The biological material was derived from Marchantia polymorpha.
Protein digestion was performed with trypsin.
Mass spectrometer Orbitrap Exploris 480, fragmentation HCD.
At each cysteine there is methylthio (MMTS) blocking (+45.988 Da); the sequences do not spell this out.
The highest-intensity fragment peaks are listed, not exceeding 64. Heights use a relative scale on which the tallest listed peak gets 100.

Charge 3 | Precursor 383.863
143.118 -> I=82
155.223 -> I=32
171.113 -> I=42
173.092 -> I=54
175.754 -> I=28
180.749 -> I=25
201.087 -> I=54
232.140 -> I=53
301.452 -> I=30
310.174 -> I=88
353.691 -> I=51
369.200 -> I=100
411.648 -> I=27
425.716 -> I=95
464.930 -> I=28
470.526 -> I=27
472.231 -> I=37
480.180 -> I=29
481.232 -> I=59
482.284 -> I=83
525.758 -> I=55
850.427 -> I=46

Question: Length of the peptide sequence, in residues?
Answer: Length: 11 residues.

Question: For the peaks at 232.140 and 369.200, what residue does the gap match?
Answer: The gap amounts to 137.060; the matching residue is histidine (H) at residue mass 137.059.

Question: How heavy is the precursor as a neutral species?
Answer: Neutral mass: 1148.567 Da; formula: (m/z − 1.00728) × 3.

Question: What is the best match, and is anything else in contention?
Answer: VAESGSHLHGR
Certainty: 0.99

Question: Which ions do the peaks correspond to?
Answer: 143.118 = a2 | 171.113 = b2 | 173.092 = internal AE-CO | 201.087 = internal AE | 232.140 = y2 | 310.174 = y5^2+ | 353.691 = y6^2+ | 369.200 = y3 | 425.716 = y8^2+ | 481.232 = y9-H2O^2+ | 482.284 = y4 | 525.758 = y10^2+ | 850.427 = y8